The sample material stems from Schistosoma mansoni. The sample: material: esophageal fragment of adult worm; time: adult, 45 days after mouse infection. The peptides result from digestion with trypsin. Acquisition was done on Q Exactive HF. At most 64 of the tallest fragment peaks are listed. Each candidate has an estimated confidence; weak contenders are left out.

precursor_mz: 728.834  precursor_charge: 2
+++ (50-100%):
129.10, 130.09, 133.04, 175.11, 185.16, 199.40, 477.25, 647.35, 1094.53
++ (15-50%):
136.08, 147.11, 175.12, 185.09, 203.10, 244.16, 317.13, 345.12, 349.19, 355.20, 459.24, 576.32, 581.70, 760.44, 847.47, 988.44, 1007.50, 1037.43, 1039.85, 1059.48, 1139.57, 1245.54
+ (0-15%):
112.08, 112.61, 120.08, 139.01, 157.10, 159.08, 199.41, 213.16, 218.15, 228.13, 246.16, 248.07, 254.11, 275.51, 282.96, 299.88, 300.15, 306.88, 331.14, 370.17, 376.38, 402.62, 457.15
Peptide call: TTC(+57.02)SC(+57.02)SIAVQMAK - near certain
Matched intensity: 54%
Protein: ATPase ASNA1 homolog (A0A3Q0KVB9)
Organism: Schistosoma mansoni
Stretches of unproven order: none
Fragment ions: y1-H2O at 129.10; y1-NH3 at 130.09; imm C(cam) at 133.04; y1 at 147.11; a2 at 175.11; b2-H2O at 185.09; b2 at 203.10; y2 at 218.15; int. QMA at 331.14; b3-H2O at 345.12; y3 at 349.19; y4-H2O at 459.24; y4 at 477.25; y5 at 576.32; y6 at 647.35; y7 at 760.44; y8 at 847.47; y9 at 1007.50; y10 at 1094.53